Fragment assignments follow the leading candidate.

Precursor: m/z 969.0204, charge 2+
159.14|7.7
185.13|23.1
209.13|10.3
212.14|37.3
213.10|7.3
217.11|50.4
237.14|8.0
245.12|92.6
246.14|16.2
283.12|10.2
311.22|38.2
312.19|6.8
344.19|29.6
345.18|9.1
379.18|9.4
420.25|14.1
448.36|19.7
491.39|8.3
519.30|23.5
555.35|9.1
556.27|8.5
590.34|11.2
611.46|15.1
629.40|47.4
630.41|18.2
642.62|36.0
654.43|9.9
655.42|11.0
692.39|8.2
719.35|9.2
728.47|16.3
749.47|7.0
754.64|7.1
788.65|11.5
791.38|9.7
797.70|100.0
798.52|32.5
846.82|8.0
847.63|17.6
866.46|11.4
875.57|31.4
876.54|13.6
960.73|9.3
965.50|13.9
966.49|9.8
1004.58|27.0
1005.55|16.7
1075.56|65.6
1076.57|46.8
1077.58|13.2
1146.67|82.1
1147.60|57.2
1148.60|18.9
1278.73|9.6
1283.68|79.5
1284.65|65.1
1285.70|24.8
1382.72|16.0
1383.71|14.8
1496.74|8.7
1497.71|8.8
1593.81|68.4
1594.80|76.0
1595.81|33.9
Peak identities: 185.13 = y1+ | 217.11 = a2+ | 245.12 = b2+ | 344.19 = b3+ | 555.35 = b5+ | 629.40 = y5+ | 630.41 = y5+ isotope | 642.62 = y11++ | 654.43 = b6+ | 728.47 = y6+ | 788.65 = y14-H2O++ | 791.38 = b7+ | 797.70 = y14++ | 875.57 = y7+ | 876.54 = y7+ isotope | 1004.58 = y8+ | 1005.55 = y8+ isotope | 1075.56 = y9+ | 1076.57 = y9+ isotope | 1146.67 = y10+ | 1147.60 = y10+ isotope | 1283.68 = y11+ | 1284.65 = y11+ isotope | 1382.72 = y12+ | 1383.71 = y12+ isotope | 1496.74 = y13+ | 1497.71 = y13+ isotope | 1593.81 = y14+ | 1594.80 = y14+ isotope
Suggested sequence: PFVPNVHAAEFVPSFLR[Label:13C(6)15N(4)]
P(correct): 99%
Intensity explained: 69%; Measured neutral mass: 1936.026 Da; Order not fixed by the main ion series: P1-F2, P13-L16

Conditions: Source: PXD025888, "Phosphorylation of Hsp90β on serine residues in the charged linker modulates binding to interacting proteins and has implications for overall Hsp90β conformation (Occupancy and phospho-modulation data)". Biological source: Homo sapiens. Instrument | Orbitrap Fusion. The fragment scans are low resolution (about ±0.5 m/z).